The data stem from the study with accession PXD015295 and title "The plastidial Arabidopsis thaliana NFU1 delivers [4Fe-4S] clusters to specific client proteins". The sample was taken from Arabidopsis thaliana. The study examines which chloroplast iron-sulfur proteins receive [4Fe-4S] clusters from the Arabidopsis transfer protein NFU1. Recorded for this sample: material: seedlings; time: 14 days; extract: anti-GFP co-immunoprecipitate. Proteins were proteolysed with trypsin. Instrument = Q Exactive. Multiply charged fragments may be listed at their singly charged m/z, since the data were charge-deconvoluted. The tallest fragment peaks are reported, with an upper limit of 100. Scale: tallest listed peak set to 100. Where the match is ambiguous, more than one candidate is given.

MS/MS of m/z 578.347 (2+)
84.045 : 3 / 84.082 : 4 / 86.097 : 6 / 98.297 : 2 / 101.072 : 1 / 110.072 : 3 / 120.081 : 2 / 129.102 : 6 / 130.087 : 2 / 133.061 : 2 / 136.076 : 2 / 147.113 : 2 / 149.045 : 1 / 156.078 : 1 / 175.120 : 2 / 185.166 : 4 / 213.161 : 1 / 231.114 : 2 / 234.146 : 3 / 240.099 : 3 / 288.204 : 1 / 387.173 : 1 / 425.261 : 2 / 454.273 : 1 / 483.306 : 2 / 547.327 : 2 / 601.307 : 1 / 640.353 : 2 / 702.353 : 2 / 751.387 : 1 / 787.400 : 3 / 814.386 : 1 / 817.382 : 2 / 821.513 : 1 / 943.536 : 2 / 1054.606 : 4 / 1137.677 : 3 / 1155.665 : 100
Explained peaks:
y1 +K: 147.11
y2 +S: 234.15
y9: 943.54
b2 +IV: 213.16
b4 +NR: 483.31
y1-H2O: 129.10
y1-NH3: 130.09
a2: 185.17
imm. K-NH3: 84.08
imm. L/I: 86.10
Peptide: IVNRPLAGTSK
Conf.: fairly high, 90%
Elemental formula: C50H90N16O15 | Calculated monoisotopic mass: 1154.6772 Da | Share of listed intensity explained: 18% | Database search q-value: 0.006 | Neutral mass: 1154.679 Da